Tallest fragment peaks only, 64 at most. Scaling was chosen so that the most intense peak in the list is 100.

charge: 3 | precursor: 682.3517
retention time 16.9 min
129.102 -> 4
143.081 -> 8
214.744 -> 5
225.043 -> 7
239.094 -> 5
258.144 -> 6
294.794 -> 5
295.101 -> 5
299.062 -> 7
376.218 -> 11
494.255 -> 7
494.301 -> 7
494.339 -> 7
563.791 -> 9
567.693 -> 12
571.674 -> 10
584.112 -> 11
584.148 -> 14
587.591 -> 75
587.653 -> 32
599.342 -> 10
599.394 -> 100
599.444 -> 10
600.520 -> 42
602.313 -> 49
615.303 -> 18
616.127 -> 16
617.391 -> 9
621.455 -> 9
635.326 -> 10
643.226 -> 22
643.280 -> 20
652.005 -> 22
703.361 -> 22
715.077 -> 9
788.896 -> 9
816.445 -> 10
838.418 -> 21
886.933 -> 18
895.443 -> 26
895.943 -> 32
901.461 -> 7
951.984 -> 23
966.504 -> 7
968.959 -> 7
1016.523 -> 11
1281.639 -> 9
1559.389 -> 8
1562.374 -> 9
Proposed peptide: AALNTGHVHQAEITPETQK (0.99)
Modified residues: none; Formula: C87H141N27O30; Error: -0.2 ppm; Share of listed intensity explained: 35%; Bonds covered: 10 of 18; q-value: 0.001; Protein match: Eukaryotic translation initiation factor 2 beta subunit (SS50377_10975, V6LW66); Measured neutral mass: 2044.033 Da
Explained peaks: 129.102 [y1-H2O], 143.081 [b2], 258.144 [y2-NH3], 376.218 [y3], 563.791 [y10-H2O++], 602.313 [y5], 615.303 [b12++], 703.361 [y6], 816.445 [y7], 838.418 [y15++], 886.933 [y16-NH3++], 895.443 [y16++], 895.943 [y16++ M+1], 901.461 [b9], 951.984 [y17++], 1016.523 [y9], 1281.639 [y11]

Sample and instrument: The sample comes from Spironucleus salmonicida. Sample conditions: extract: native anti-HA co-immunoprecipitation eluate. Enzyme used for proteolysis: trypsin. Data were collected on Orbitrap Fusion Lumos.